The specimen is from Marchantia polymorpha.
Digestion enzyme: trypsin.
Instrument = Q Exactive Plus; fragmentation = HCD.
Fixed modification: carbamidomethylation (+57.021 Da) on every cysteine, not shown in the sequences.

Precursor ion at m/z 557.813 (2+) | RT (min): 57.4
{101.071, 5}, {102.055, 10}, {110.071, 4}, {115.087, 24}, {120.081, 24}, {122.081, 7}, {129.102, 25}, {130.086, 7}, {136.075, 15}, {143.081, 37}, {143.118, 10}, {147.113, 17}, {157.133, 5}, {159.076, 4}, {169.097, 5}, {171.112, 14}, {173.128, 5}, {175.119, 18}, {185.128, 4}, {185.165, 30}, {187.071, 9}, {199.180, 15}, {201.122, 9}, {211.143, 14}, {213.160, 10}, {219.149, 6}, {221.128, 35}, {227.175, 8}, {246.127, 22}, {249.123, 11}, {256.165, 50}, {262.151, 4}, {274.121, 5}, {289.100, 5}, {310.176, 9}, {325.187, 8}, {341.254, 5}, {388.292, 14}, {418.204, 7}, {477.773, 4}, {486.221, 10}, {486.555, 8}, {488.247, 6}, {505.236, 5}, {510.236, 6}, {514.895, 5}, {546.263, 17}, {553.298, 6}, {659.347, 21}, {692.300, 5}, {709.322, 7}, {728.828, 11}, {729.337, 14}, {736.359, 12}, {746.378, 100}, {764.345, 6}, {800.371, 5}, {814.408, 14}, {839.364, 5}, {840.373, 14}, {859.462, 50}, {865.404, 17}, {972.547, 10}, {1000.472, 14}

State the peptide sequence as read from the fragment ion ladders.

Precursor m/z 557.813 at 2+ works out to 1113.611 Da neutral mass.

The y ions, taken from the C-terminus, build up from water plus a proton (19.018):
y1 175.119: +156.101 = R
y3 418.204: +243.085 = a gap that could be D + Q, or E + N, or G + W
y4 546.263: +128.059 = Q
y5 659.347: +113.084 = L/I
y6 746.378: +87.031 = S
y7 859.462: +113.084 = L/I
y8 972.547: +113.085 = L/I
Gap between the last y ion and the whole peptide (MH+): 142.07 = tentatively A + A

Take a proton (1.007) as the start and read the b series from the N-terminus:
b2 143.081: +142.074 = tentatively A + A
b3 256.165: +113.084 = L/I

These steps get as far as [gap 142.074]LLSLQ[gap 243.085]R, leaving the gaps open. Leu and Ile weigh the same, so both are written L.

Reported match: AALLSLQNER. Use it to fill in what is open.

AA accounts for the 142.074 gap (calc. 142.074).
NE accounts for the 243.085 gap (calc. 243.086).
Calculated mass 1113.614 Da; observed 1113.611 Da.

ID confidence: very strong
Ion assignments: Q immonium 101.071, E immonium 102.055, a2 115.087, b2 143.081, y1 175.119, b3 256.165, y3 418.204, y8-H2O++ 477.773, y4 546.263, y5 659.347, y6 746.378, y7 859.462, y8 972.547